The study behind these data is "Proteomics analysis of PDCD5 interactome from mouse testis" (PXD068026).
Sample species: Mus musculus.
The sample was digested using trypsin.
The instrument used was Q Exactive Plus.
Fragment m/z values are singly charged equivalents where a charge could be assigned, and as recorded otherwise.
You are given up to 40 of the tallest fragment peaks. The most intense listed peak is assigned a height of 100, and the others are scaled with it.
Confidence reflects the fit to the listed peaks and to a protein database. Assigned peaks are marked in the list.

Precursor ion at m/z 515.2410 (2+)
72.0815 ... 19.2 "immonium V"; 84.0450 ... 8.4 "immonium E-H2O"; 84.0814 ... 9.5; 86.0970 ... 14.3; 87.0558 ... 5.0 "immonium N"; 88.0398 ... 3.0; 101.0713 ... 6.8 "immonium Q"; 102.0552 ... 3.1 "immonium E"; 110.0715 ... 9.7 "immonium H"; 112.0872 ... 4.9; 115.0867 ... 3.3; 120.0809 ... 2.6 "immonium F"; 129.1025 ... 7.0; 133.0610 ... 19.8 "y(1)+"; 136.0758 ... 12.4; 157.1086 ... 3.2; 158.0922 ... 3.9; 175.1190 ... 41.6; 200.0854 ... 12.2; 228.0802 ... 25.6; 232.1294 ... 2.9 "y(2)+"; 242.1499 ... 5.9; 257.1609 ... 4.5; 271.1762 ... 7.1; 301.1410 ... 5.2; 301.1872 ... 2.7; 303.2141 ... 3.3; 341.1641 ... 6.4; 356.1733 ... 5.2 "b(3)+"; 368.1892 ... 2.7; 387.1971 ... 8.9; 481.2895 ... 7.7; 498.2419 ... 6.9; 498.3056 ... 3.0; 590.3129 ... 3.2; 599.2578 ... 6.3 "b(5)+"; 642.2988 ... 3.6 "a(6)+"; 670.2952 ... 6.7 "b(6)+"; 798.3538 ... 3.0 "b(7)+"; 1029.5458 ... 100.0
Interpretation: AFHNEAQVN [fair]